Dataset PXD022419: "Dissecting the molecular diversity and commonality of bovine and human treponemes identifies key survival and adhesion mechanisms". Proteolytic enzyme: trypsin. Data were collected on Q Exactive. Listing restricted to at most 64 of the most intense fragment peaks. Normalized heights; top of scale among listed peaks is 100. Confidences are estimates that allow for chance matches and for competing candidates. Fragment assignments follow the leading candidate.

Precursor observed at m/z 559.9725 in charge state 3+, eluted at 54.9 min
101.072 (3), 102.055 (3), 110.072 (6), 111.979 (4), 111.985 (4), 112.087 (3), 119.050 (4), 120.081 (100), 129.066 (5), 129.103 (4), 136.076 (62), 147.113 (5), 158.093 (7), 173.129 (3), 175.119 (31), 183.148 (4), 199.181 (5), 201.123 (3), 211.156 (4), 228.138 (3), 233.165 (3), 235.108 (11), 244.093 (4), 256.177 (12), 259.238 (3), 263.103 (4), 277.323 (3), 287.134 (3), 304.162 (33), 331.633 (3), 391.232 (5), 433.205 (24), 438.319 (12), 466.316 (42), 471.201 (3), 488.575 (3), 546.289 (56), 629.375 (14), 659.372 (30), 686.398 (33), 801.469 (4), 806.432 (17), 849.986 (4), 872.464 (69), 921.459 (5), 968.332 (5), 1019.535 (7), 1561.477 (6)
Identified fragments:
101.072 → int(GA-CO)
102.055 → immonium E
112.087 → immonium R-NH3
120.081 → immonium F
129.066 → int(GA)
136.076 → immonium Y
158.093 → y(1)-NH3
175.119 → y(1)
235.108 → int(DF-CO)
244.093 → int(GAD)
256.177 → b(2)
263.103 → int(DF)
287.134 → y(2)-NH3
304.162 → y(2)
433.205 → y(3)
438.319 → a(4)
466.316 → b(4)
546.289 → y(4)
629.375 → b(5)
659.372 → y(5)
686.398 → b(6)
872.464 → b(8)
1019.535 → b(9)
Possible sequences:
* RVPLYGADFLIEER, probability 99%
Monoisotopic mass: 1676.8886 Da; Error: +4.2 ppm; Share of listed intensity explained: 83%; Observed mass: 1676.896 Da; Stretches of unproven order: R1-V2, P3-L4, A7-D8